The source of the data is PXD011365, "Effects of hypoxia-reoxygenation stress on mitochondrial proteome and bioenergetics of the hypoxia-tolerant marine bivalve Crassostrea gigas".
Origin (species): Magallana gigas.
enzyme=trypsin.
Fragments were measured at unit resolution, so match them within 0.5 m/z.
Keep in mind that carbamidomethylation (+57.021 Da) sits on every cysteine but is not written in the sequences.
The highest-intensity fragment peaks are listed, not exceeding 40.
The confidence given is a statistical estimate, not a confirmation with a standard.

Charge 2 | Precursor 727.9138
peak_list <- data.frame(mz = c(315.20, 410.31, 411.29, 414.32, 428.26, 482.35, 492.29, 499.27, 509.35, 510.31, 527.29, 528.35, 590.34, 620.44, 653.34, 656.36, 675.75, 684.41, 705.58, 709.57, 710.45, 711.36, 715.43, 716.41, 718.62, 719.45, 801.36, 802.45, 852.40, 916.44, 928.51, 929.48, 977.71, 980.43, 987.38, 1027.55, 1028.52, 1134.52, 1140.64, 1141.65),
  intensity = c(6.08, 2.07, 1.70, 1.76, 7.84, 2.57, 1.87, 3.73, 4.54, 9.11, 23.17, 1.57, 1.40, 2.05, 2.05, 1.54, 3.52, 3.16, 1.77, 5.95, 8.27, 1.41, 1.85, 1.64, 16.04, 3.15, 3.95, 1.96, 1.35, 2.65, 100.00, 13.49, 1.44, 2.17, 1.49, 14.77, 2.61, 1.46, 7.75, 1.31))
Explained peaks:
  315.20 b3+
  410.31 b4-H2O+
  428.26 b4+
  499.27 a5+
  509.35 b5-H2O+
  510.31 b5-NH3+
  527.29 b5+
  528.35 b5+ 13C
  590.34 y5+
  620.44 y11++
  928.51 y8+
  929.48 y8+ 13C
  1027.55 y9+
  1028.52 y9+ 13C
  1140.64 y10+
  1141.65 y10+ 13C
Leading candidate: TNVLVPLQEINSK, probability 99%
PTMs: none | Formula: C64H111N17O21 | Calculated monoisotopic mass: 1453.8140 Da | Precursor error: -0.7 ppm | Share of listed intensity explained: 73% | Bonds covered: 5 of 12 | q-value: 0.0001 | Neutral mass: 1453.813 Da | Order taken from the database: T1-N2, P6-Q8, E9-K13